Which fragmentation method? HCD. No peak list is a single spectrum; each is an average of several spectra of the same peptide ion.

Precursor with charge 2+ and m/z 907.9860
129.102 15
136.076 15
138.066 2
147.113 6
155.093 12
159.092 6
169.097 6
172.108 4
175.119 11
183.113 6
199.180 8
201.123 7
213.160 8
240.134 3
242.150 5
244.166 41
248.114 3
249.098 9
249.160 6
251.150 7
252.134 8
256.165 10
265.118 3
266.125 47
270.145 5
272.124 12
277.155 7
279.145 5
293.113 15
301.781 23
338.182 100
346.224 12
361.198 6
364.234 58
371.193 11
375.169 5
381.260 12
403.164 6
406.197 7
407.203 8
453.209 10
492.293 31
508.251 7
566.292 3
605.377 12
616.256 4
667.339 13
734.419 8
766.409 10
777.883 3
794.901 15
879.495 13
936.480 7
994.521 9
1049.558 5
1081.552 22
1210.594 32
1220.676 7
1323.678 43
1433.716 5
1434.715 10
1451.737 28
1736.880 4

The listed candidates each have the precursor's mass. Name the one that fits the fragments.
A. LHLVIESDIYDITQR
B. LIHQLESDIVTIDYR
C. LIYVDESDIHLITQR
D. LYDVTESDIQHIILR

The answer is B, LIHQLESDIVTIDYR.

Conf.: 99%
Identified fragments: Imm-Y = 136.076 | y(1) = 175.119 | int. VT-18 = 183.113 | a(2) = 199.180 | int. VT = 201.123 | int. IV = 213.160 | int. QL = 242.150 | int. IH = 251.150 | int. HQ = 266.125 | y(2) = 338.182 | b(3)-18 = 346.224 | b(3) = 364.234 | int. QLE = 371.193 | y(3) = 453.209 | b(4) = 492.293 | int. HQLE = 508.251 | y(4) = 566.292 | b(5) = 605.377 | y(5) = 667.339 | b(6) = 734.419 | y(6) = 766.409 | y(13)(2+) = 794.901 | y(7) = 879.495 | b(8) = 936.480 | y(8) = 994.521 | b(9) = 1049.558 | y(9) = 1081.552 | y(10) = 1210.594 | y(11) = 1323.678 | y(12)-18 = 1433.716 | y(12)-17 = 1434.715 | y(12) = 1451.737